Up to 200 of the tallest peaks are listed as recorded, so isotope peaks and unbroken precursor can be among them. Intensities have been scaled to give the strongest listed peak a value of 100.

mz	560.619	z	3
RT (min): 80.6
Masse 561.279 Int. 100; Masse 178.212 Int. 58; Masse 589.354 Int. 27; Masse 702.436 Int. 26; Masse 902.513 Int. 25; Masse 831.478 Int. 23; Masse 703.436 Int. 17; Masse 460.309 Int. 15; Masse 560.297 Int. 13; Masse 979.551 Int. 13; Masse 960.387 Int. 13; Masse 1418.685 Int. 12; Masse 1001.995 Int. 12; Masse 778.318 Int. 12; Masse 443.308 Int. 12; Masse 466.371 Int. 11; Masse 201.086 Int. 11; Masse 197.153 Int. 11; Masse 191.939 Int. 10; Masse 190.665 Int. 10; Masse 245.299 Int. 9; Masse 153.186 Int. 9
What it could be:
* TSLESMEAEIESLLK	highly likely
Modifications: none | Formula: C71H122N16O28S | Theoretical neutral mass: 1678.8335 Da | Bond coverage: 5 of 14 | Observed mass: 1678.835 Da | Residues the ladder does not order: T1-E7, S12-K15
Ions assigned: 589.35 -> y5 | 702.44 -> y6 | 902.51 -> y8 | 831.48 -> y7 | 703.44 -> y6 13C | 460.31 -> y4 | 960.39 -> b9-H2O | 778.32 -> b7 | 201.09 -> EA internal

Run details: Digestion: trypsin. Fragment spectra were generated by HCD and measured on Orbitrap Fusion Lumos.